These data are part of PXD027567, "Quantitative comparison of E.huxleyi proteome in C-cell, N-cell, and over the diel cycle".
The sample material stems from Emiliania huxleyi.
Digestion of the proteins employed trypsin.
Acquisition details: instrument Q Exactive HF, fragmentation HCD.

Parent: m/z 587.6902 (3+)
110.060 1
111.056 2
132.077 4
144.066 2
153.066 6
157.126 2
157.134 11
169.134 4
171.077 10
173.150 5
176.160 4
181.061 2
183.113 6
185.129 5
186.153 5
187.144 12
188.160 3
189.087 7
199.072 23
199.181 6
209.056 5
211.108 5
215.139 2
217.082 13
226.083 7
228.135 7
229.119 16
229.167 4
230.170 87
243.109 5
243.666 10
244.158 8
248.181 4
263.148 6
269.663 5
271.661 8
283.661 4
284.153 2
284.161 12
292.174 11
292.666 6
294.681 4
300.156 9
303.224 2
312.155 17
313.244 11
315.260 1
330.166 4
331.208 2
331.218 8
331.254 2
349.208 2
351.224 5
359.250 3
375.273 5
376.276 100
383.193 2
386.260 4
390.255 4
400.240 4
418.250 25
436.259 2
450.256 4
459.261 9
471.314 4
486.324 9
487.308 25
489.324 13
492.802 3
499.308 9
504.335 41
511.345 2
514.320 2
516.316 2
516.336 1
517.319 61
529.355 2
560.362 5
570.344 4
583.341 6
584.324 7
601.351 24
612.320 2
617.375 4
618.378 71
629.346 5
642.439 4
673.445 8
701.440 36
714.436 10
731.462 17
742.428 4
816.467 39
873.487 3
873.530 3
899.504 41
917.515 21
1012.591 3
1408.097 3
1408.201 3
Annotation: y1 at 376.276, y2 at 504.335, y3 at 618.378, y4 at 731.462, b1 at 331.218, b2 at 418.250, b3 at 517.319, b5 at 701.440, b6 at 816.467, b7 at 917.515, y1-NH3 at 359.250, y2-H2O at 486.324, y2-NH3 at 487.308, y2-NH3^2+ at 244.158, y3-NH3 at 601.351, y4-NH3 at 714.436, b2-H2O at 400.240, b3-H2O at 499.308, b4-H2O at 570.344, b7-H2O at 899.504, b8-H2O at 1012.591, a1 at 303.224, a2 at 390.255, a3 at 489.324, a5 at 673.445, int(AI-CO) at 157.134, int(AI) at 185.129, int(TI-CO) at 187.144, int(DT-CO) at 189.087, int(DT-H2O) at 199.072, int(TI) at 215.139, int(DT) at 217.082, int(IN) at 228.135, int(ID) at 229.119, int(NQ) at 243.109, int(AID) at 300.156, int(IDT-H2O) at 312.155, int(IDT) at 330.166, tag ion at 230.170
Possible peptides:
  [+229.1629]-TSVAIDTIINQK[+229.1629] [almost certain, 99%]
Modified residues: a TMT 6/10/11-plex tag on the N-terminus and a TMT 6/10/11-plex tag on K12
Elemental formula: C72[13C]8H139N17[15N]2O24
Calculated mass: 1760.0449 Da
Error: +2.2 ppm
Explained intensity: 75%
From protein: ATP synthase subunit alpha, chloroplastic (atpA, Q4G397)
Taxon: Emiliania huxleyi
Measured neutral mass: 1760.049 Da